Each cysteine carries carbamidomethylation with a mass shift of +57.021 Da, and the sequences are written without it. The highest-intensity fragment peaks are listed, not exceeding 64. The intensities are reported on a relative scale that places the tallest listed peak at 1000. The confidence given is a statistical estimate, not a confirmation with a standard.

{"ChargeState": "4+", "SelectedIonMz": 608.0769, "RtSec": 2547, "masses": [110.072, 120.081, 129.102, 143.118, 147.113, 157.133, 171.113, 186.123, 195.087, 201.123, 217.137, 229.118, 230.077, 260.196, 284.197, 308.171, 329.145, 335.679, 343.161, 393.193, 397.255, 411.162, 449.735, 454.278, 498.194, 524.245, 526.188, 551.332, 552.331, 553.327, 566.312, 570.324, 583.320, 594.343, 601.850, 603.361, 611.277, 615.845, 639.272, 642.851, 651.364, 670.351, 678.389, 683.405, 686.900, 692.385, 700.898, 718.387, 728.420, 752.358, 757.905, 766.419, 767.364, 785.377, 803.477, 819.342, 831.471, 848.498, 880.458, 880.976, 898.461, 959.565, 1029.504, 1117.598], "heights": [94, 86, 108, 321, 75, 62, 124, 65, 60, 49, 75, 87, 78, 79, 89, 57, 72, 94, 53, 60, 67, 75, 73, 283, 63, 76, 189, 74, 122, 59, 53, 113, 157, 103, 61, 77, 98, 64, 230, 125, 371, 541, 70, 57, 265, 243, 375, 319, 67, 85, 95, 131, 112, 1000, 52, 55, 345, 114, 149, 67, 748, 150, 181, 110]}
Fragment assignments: [(785.377, "y7"), (898.461, "y8"), (670.351, "y6"), (700.898, "b12^2"), (651.364, "b11^2"), (831.471, "b7"), (143.118, "a2"), (718.387, "b6"), (454.278, "y4"), (692.385, "b12-NH3^2"), (1029.504, "y9"), (583.320, "y5"), (959.565, "b8"), (766.419, "b13^2"), (642.851, "b11-NH3^2"), (171.113, "b2"), (767.364, "y7-H2O"), (129.102, "y1-H2O"), (594.343, "b10^2"), (757.905, "b13-NH3^2"), (110.072, "immonium H"), (335.679, "y6^2"), (284.197, "b3"), (229.118, "internal DL"), (260.196, "y2"), (230.077, "internal DN"), (603.361, "b5"), (147.113, "y1"), (411.162, "internal SEGH"), (449.735, "y8^2"), (329.145, "internal DNV"), (397.255, "y3"), (195.087, "internal GH"), (393.193, "y7^2"), (308.171, "internal GHI"), (343.161, "internal LDN"), (803.477, "a7"), (201.123, "internal DL-CO")]
Interpretation: GIIYRDLKLDNVMLDSEGHIK (0.99)
Modified residues: none
Elemental formula: C107H177N29O33S
Theoretical neutral mass: 2428.2784 Da
Error: +0.0 ppm
Order not shown by the fragments: G1-I2, Y4-R5, L9-D10

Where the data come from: This sample is of Homo sapiens origin. The peptides come from proteins digested with trypsin. Fragmentation | HCD.